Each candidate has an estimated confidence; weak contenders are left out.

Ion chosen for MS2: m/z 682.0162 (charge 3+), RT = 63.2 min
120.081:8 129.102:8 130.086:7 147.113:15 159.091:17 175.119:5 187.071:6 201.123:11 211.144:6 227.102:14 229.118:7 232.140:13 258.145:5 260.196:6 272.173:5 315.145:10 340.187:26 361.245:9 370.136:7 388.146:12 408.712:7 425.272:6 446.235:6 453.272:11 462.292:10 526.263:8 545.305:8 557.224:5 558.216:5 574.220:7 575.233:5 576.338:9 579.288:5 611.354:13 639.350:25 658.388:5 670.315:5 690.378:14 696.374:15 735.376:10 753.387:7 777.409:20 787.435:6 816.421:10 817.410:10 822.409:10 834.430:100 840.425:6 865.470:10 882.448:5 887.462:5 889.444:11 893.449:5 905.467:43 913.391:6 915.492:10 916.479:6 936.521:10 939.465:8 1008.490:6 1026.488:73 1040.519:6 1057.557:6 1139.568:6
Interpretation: LPELWGGSADLAGSNNTTIK
Confidence: firm
Modifications: none; Chemical formula: C89H142N24O31; Calculated mass: 2043.0273 Da; Bond coverage: 17 of 19; Taxon: Mycobacterium tuberculosis; Measured neutral mass: 2043.027 Da; Residues the ladder does not order: L1-P2, A9-D10
Interpreted peaks:
* 129.102 = y1-H2O
* 130.086 = y1-NH3
* 147.113 = y1
* 159.091 = imm(W)
* 187.071 = internal AD
* 201.123 = internal DL-CO
* 211.144 = b2
* 227.102 = internal PE
* 229.118 = internal DL
* 260.196 = y2
* 340.187 = b3
* 361.245 = y3
* 408.712 = y8-H2O^2
* 425.272 = a4
* 453.272 = b4
* 462.292 = y4
* 526.263 = internal PELW
* 576.338 = y5
* 611.354 = a5
* 639.350 = b5
* 690.378 = y6
* 696.374 = b6
* 735.376 = b7-H2O
* 753.387 = b7
* 777.409 = y7
* 816.421 = y8-H2O
* 817.410 = y8-NH3
* 822.409 = b8-H2O
* 834.430 = y8
* 840.425 = b8
* 887.462 = y9-H2O
* 893.449 = b9-H2O
* 905.467 = y9
* 1026.488 = b10
* 1139.568 = b11

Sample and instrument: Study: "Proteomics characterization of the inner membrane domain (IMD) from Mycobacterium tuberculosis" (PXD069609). The sample originates from Mycobacterium tuberculosis TBR27. Sample details: material: inner membrane domain fraction; medium: Middlebrook 7H9 with OADC. enzyme=trypsin. The instrument was Q Exactive.